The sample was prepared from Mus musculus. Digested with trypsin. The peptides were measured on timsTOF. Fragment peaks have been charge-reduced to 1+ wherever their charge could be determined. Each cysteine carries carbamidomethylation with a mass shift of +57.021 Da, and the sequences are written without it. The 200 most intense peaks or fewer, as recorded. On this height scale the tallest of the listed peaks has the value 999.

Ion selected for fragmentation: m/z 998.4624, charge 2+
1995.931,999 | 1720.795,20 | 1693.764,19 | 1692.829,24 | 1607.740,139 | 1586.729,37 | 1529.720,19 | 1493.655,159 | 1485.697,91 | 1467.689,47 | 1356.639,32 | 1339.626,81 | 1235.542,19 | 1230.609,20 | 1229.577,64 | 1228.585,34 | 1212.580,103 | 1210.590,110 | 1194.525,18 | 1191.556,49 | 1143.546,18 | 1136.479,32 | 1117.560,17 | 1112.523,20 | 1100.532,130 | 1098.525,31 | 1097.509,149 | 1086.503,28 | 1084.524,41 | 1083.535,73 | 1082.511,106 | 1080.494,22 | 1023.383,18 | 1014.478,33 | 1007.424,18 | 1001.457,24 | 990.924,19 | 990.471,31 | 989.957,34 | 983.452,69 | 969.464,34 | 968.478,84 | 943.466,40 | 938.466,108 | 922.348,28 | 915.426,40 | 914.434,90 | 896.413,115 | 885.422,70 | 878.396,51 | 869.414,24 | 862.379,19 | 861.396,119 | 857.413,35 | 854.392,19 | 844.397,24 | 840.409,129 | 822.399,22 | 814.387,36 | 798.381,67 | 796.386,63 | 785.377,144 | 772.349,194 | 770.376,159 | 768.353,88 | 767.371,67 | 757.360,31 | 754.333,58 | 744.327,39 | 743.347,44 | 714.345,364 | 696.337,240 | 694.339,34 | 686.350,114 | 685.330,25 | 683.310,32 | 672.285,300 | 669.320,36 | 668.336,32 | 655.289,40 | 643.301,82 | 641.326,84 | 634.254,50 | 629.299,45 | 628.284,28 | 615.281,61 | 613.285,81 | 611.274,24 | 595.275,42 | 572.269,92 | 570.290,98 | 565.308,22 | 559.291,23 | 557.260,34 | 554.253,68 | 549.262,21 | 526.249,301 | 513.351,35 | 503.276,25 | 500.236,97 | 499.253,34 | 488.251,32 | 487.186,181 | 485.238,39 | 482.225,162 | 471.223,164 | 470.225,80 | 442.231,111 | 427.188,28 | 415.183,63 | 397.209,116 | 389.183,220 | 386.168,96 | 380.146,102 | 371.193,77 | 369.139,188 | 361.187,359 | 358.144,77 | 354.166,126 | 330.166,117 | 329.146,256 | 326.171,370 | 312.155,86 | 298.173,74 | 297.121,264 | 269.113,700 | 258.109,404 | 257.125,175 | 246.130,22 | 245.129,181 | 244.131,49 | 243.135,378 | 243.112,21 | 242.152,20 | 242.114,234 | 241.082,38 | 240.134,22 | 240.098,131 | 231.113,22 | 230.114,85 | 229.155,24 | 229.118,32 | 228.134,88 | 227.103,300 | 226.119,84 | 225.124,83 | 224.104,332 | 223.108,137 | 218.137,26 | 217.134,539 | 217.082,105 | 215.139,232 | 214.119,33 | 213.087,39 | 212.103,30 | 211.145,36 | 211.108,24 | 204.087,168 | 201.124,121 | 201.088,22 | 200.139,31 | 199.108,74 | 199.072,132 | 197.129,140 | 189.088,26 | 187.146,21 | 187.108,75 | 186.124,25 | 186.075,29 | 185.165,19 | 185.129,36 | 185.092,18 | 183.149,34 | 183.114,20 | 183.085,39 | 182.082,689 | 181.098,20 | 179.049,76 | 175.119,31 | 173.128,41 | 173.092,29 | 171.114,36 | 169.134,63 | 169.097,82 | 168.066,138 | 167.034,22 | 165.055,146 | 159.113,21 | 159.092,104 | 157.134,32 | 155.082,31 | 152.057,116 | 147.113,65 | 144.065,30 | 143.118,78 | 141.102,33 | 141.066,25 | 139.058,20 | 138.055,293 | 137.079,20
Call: GSPFPEVAESVQQELESY
Match confidence: 0.99
Calculated mass: 1994.9109 Da; Backbone bonds with an ion: 13 of 17; Neutral mass: 1994.910 Da
Fragment ions:
| m/z | ion |
|---|---|
| 182.082 | y1 |
| 269.113 | y2 |
| 768.353 | y6 |
| 896.413 | y7 |
| 1082.511 | y9 |
| 1607.740 | y14 |
| 242.114 | b3 |
| 389.183 | b4 |
| 615.281 | b6 |
| 714.345 | b7 |
| 785.377 | b8 |
| 914.434 | b9 |
| 1001.457 | b10 |
| 1100.532 | b11 |
| 1228.585 | b12 |
| 1356.639 | b13 |
| 1485.697 | b14 |
| 380.146 | y3-18 |
| 878.396 | y7-18 |
| 1194.525 | y10-17 |
| 1493.655 | y13-17 |
| 224.104 | b3-18 |
| 696.337 | b7-18 |
| 767.371 | b8-18 |
| 983.452 | b10-18 |
| 1210.590 | b12-18 |
| 1339.626 | b13-17 |
| 1467.689 | b14-18 |
| 214.119 | a3 |
| 361.187 | a4 |
| 686.350 | a7 |
| 989.957 | prec-17^2+ |
| 1995.931 | prec |
| 312.155 | LES-18 internal |
| 326.171 | PEV internal |
| 330.166 | LES internal |
| 371.193 | QEL internal |
| 386.168 | QQE internal |
| 397.209 | PEVA internal |
| 471.223 | PFPE internal |
| 485.238 | VQQE internal |
| 499.253 | QQEL internal |
| 500.236 | QELE internal |
| 613.285 | PEVAES internal |
| 183.085 | y1 isotope |